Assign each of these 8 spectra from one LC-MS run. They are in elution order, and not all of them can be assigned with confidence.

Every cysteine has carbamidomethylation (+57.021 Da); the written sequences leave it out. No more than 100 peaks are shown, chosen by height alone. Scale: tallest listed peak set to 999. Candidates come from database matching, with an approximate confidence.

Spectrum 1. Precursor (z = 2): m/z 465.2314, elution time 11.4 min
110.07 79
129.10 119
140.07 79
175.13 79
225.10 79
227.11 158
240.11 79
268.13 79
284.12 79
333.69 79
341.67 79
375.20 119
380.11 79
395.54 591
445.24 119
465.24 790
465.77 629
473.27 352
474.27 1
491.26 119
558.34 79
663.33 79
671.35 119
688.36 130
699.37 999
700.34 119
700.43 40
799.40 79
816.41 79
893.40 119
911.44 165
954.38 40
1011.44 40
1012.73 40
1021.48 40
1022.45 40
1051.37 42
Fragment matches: no assignments
Sequence: no peptide assigned

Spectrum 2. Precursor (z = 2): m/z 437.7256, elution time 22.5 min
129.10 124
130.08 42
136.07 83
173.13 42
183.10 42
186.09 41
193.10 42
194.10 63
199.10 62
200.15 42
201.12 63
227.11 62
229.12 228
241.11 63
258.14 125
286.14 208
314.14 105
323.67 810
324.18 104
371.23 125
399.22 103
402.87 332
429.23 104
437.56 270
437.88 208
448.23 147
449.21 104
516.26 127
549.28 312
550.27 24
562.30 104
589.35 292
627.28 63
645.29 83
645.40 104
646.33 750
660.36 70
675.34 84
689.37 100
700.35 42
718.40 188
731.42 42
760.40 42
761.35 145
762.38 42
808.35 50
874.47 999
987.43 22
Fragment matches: {"323.67": "y5^2", "646.33": "y5", "549.28": "y4", "229.12": "b2", "448.23": "y3", "761.35": "y6", "201.12": "a2"}
Sequence: IDPTLCR
Conf.: moderate, 75%
Lower-ranked matches: none

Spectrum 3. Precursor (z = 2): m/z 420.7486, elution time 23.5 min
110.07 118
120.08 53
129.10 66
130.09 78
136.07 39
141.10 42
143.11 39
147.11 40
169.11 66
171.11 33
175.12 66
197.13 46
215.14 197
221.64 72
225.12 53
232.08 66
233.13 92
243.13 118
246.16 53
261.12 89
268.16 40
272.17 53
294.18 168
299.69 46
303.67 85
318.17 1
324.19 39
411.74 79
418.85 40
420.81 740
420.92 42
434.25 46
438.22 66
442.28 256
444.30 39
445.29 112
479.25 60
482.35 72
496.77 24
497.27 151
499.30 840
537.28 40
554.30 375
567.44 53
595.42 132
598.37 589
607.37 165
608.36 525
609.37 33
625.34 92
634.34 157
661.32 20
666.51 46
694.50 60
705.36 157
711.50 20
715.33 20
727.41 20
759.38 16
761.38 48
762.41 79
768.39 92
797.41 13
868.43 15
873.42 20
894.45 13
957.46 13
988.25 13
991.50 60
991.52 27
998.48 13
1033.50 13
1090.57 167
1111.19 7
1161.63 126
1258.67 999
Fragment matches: no assignments
Sequence: no peptide assigned

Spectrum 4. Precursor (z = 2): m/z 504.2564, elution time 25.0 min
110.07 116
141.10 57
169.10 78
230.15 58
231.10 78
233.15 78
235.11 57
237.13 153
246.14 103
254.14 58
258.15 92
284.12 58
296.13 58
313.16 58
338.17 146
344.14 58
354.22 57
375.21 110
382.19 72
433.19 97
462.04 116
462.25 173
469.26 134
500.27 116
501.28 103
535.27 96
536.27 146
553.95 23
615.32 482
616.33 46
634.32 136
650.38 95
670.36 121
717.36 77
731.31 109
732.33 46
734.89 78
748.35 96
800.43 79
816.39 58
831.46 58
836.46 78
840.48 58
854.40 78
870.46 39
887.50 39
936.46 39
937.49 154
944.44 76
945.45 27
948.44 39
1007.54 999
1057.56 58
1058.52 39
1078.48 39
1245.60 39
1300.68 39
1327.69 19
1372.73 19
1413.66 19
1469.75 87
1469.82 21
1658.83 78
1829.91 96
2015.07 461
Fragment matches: no assignments
Sequence: no confident match

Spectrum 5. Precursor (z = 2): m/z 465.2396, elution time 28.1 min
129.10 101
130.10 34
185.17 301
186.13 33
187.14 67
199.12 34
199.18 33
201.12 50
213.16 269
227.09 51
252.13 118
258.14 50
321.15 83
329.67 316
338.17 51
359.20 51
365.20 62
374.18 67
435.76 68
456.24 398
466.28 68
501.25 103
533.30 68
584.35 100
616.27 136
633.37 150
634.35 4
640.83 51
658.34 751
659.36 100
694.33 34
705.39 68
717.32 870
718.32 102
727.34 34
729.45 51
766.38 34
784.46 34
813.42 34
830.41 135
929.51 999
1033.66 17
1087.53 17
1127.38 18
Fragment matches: {"717.32": "y5", "456.24": "prec-H2O^2", "185.17": "a2", "213.16": "b2", "616.27": "y4", "830.41": "y6", "501.25": "y3", "718.32": "y5 iso1", "321.15": "y2-NH3"}
Sequence: VLTDYYR
Conf.: moderate, 80%
Lower-ranked matches: none

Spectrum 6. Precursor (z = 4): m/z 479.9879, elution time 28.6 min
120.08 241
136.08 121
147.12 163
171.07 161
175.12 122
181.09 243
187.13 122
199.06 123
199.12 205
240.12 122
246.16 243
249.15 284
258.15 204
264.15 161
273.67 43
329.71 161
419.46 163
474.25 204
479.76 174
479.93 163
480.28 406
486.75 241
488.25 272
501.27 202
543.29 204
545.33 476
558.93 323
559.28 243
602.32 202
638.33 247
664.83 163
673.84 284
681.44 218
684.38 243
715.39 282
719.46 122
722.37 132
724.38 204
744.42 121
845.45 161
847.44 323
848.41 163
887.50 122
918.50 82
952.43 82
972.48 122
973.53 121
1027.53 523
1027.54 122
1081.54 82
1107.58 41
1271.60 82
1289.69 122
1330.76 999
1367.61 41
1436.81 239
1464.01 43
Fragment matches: no assignments
Sequence: no peptide assigned

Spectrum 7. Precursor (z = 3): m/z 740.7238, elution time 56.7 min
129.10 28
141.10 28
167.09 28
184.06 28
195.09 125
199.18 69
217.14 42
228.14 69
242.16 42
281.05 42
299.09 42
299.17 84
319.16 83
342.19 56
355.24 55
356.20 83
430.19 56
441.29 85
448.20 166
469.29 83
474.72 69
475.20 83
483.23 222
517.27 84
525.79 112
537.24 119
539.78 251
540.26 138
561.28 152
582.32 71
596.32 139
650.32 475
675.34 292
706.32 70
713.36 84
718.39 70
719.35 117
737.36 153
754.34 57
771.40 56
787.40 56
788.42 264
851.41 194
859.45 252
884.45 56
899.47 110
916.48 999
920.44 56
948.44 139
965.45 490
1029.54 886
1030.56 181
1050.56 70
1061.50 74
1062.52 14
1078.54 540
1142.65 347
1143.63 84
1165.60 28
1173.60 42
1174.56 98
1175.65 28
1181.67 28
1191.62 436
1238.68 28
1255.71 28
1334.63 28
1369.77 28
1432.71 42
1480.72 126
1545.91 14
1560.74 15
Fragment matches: no assignments
Sequence: unknown

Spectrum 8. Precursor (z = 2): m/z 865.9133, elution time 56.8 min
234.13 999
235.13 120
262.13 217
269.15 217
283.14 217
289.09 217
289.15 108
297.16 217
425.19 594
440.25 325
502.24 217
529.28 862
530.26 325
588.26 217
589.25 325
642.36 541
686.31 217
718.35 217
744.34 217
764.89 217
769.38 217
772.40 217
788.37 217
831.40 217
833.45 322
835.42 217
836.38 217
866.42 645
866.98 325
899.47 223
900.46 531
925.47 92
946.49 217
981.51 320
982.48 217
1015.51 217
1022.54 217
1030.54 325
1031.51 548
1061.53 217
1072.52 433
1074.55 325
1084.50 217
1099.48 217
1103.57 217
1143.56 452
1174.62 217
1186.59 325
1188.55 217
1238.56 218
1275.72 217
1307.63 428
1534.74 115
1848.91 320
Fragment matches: no assignments
Sequence: no reliable match

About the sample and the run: Digestion of the proteins employed trypsin.